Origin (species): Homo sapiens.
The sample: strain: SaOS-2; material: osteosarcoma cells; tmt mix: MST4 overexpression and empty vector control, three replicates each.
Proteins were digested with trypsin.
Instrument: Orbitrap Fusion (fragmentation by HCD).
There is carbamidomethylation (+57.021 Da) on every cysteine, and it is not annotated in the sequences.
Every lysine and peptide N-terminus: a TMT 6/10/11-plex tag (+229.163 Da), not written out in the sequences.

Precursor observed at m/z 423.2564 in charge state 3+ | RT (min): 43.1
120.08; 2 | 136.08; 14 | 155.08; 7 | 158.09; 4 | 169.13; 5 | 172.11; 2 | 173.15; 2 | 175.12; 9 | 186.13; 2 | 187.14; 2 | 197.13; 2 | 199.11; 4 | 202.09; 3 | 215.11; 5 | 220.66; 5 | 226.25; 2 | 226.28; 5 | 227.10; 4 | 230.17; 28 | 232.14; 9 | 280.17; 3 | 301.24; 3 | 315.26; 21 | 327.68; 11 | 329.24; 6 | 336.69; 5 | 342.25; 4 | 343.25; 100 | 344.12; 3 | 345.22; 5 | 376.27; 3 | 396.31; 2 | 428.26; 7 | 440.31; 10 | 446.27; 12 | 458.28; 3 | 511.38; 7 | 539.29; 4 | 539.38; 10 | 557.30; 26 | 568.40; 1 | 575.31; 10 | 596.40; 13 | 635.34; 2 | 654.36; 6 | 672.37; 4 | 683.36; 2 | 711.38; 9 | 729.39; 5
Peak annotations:
155.08	int(GP)
158.09	y(1)-NH3
169.13	int(PV-CO)
175.12	y(1)
197.13	int(PV)
199.11	int(PE-CO)
215.11	y(2)-NH3
227.10	int(PE)
230.17	cleaved tag
232.14	y(2)
315.26	a(1)
327.68	y(6)-H2O++
336.69	y(6)++
343.25	b(1)
345.22	y(3)
428.26	y(4)-H2O
440.31	b(2)
446.27	y(4)
511.38	a(3)
539.38	b(3)
557.30	y(5)-H2O
568.40	a(4)
575.31	y(5)
596.40	b(4)
654.36	y(6)-H2O
672.37	y(6)
711.38	y(7)-H2O
729.39	y(7)
Best hit: IPVGPETLGR (very strong, 99%)
Formula: C54[13C]4H99N14[15N]O16; Precursor error: -2.0 ppm; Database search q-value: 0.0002; Source protein: ATP synthase F(1) complex subunit beta, mitochondrial (ATP5F1B, P06576); Measured neutral mass: 1266.747 Da; Order not fixed by the main ion series: none